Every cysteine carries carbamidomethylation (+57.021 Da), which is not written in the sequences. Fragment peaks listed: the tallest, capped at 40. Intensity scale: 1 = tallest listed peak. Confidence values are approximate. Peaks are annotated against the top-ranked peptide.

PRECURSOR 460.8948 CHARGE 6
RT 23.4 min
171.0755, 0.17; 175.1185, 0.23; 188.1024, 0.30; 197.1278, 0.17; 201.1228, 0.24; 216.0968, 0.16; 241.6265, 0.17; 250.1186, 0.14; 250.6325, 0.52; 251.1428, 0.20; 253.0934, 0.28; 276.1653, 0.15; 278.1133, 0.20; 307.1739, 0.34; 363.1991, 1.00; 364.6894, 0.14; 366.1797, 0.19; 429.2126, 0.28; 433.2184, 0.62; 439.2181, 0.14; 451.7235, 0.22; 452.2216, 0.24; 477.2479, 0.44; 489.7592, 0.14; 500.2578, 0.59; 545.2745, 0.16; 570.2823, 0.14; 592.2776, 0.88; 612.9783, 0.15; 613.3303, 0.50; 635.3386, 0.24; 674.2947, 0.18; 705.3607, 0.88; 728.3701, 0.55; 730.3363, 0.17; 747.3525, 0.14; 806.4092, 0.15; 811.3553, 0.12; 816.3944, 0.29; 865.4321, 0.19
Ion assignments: 175.1185 -> y1, 241.6265 -> y4-H2O²⁺, 250.6325 -> y4²⁺, 253.0934 -> int HD, 276.1653 -> y2, 307.1739 -> y5²⁺, 363.1991 -> y3, 364.6894 -> y6²⁺, 366.1797 -> int LHD, 433.2184 -> y7²⁺, 489.7592 -> y8²⁺, 500.2578 -> y4, 545.2745 -> y9-H2O²⁺, 612.9783 -> y15³⁺, 728.3701 -> y6, 747.3525 -> y12²⁺, 865.4321 -> y7
Best hit: M(ox)QKYEDIKSKEEQELHDIHSTR
Reliability: 99%
Modifications: oxidation on M1
Chemical formula: C116H186N34O42S
Precursor error: +2.4 ppm
Share of listed intensity explained: 46%
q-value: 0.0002

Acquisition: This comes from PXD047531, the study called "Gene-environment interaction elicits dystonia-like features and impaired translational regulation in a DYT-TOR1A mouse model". Species of origin: Mus musculus. Sample details: material: cerebral cortex; treatment: naive (no nerve injury); fraction: 5. The sample was digested using trypsin. Acquisition: HCD on Orbitrap Fusion.